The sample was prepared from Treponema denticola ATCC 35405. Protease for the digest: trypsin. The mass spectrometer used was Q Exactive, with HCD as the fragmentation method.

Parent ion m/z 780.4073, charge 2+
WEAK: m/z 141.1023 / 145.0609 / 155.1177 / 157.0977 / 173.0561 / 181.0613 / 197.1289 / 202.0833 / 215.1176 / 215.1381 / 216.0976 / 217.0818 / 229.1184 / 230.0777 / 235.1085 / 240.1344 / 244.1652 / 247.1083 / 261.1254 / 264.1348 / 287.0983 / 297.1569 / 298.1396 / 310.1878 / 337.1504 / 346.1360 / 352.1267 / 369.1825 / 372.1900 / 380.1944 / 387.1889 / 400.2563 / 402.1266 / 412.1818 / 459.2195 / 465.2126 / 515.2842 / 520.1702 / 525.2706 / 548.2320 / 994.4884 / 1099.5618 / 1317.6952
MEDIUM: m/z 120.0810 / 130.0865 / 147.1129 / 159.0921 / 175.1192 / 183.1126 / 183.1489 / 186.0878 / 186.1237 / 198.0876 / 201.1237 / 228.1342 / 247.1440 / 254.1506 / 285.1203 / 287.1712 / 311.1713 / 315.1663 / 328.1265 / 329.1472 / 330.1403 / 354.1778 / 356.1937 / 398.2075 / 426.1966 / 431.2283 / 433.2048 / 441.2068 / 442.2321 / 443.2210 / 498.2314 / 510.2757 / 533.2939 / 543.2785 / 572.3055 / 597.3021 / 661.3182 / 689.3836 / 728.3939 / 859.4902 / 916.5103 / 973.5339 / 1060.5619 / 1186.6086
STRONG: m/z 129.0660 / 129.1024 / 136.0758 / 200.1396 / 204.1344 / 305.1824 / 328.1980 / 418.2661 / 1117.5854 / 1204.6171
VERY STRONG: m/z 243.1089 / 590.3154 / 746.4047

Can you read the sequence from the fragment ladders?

A precursor at m/z 780.4073 with charge 2+ means a neutral mass of 1558.800 Da.

For the y series, read from the C-terminus and start from water plus a proton (19.018):
y1 147.1129: +128.0951 = K
y2 204.1344: +57.0215 = G
y3 305.1824: +101.0480 = T
y4 418.2661: +113.0837 = L/I
y5 533.2939: +115.0278 = D
y6 590.3154: +57.0215 = G
y7 689.3836: +99.0682 = V
y8 746.4047: +57.0211 = G
y9 859.4902: +113.0855 = L/I
y10 916.5103: +57.0201 = G
y11 973.5339: +57.0236 = G
y12 1060.5619: +87.0280 = S
y13 1117.5854: +57.0235 = G
y14 1204.6171: +87.0317 = S
y15 1317.6952: +113.0781 = L/I
The gap from the last y ion to the whole peptide (MH+) is 242.11, which corresponds to perhaps E + L/I, or N + Q (order unknown)

From a start of one proton (1.007), the b ions read from the N-terminal end:
b(n) 129.0660: +128.0587 = perhaps Q, or A + G (order unknown)
b(n) 243.1089: +114.0429 = N
b(n) 356.1937: +113.0848 = L/I
b(n) 443.2210: +87.0273 = S

Result: [128.0587]NLSGSGGLGVGDLTGK, incomplete where a mass is shown. L stands for leucine or isoleucine, which have the same mass.

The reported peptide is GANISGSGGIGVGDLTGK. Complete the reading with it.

128.0587 Da is GA, whose residues add up to 128.059.
Calculated mass 1558.795 Da; observed 1558.800 Da.

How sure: 0.99
Marked peaks: 243.1089 b(3), 746.4047 y(8), 590.3154 y(6), 129.1024 y(1)-H2O, 1204.6171 y(14), 305.1824 y(3), 129.0660 b(2), 204.1344 y(2), 200.1396 internal NI-CO, 328.1980 a(4), 418.2661 y(4), 1117.5854 y(13), 147.1129 y(1), 973.5339 y(11), 228.1342 internal NI, 426.1966 b(5)-NH3, 689.3836 y(7), 183.1126 internal IS-H2O, 533.2939 y(5), 916.5103 y(10), 201.1237 internal IS, 130.0865 y(1)-NH3, 186.0878 internal AN, 356.1937 b(4), 859.4902 y(9), 315.1663 internal NIS, 186.1237 y(2)-H2O, 1060.5619 y(12), 1186.6086 y(14)-H2O, 329.1472 internal GVGD, 443.2210 b(5), 572.3055 y(6)-H2O, 728.3939 y(8)-H2O, 287.1712 y(3)-H2O, 372.1900 internal NISG, 197.1289 internal LT-H2O, 297.1569 internal NIS-H2O, 515.2842 y(5)-H2O, 215.1381 internal LT, 387.1889 internal GDLT, 400.2563 y(4)-H2O, 145.0609 internal SG, 202.0833 internal GSG, 173.0561 internal GD, 157.0977 internal GV, 229.1184 internal DL, 1317.6952 y(15)